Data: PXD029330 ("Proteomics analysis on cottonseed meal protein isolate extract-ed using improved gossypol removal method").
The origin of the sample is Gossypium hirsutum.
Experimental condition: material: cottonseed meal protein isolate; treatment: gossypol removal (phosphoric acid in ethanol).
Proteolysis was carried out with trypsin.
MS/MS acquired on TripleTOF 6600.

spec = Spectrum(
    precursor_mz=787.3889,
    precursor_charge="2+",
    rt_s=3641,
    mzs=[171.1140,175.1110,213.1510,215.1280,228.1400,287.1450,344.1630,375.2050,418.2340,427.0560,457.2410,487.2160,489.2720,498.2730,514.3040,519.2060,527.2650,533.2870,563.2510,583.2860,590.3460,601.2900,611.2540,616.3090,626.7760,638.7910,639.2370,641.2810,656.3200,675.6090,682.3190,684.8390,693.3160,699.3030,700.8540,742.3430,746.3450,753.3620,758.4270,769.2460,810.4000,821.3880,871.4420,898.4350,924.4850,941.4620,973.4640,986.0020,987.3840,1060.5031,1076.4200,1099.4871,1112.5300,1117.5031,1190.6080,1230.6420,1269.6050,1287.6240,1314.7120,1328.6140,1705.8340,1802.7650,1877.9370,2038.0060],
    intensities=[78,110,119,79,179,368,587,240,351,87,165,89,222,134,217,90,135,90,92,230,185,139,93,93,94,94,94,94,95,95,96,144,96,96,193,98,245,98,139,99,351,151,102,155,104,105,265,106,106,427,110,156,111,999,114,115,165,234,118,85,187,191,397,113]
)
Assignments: y4 418.2340, y5 +A 489.2720, y8 +GYT 810.4000, y9 +Y 973.4640, y10 +S 1060.5031, y11 +G 1117.5031, y13 +GL 1287.6240, y14^2 +I 700.8540, b2 +(ac)-MI 287.1450, b3 +G 344.1630, b4 +L 457.2410, b6 +GS 601.2900, b8 +YG 821.3880, y11-18 1099.4871, y13-18 1269.6050, b6-18 583.2860, b7-18 746.3450, internal IG 171.1140
Rank 1: (ac)-MIGLGSYGYTAPSSK - fairly high
Mods: acetylation on the N-terminus | Chemical formula: C70H108N16O23S | Explained intensity: 48% | Observed mass: 1572.763 Da